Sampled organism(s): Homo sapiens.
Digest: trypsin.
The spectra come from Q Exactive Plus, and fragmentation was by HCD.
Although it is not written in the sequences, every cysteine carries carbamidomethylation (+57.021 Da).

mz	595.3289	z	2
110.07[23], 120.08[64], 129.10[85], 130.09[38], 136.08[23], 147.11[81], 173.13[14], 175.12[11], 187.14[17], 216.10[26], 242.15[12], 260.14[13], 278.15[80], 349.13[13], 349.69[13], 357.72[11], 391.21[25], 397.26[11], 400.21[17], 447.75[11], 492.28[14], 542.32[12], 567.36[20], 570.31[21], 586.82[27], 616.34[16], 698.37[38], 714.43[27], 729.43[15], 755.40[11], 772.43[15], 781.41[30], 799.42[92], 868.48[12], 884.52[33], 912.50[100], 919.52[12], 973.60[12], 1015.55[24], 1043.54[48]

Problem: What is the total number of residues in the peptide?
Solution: Peptide length = 9 residues.

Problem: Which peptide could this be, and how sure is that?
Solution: RNWIQTIMK
Reliability: confident
Other candidates: none

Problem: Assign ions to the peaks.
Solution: 129.10 = y1-H2O, 130.09 = y1-NH3, 147.11 = y1, 242.15 = int. IQ, 260.14 = y2-H2O, 278.15 = y2, 349.69 = b5 2+, 391.21 = b6-H2O 2+, 400.21 = b6 2+, 447.75 = b7-H2O 2+, 492.28 = y4, 542.32 = a4, 570.31 = b4, 586.82 = precursor-NH3 2+, 698.37 = b5, 781.41 = b6-H2O, 799.42 = b6, 912.50 = b7, 919.52 = y7, 1015.55 = y8-H2O, 1043.54 = b8

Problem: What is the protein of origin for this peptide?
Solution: Myosin phosphatase Rho-interacting protein (MPRIP, Q6WCQ1), residues 472 to 480.

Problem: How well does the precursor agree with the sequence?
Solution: From the calculated m/z, 595.3292, an error of -0.4 ppm follows.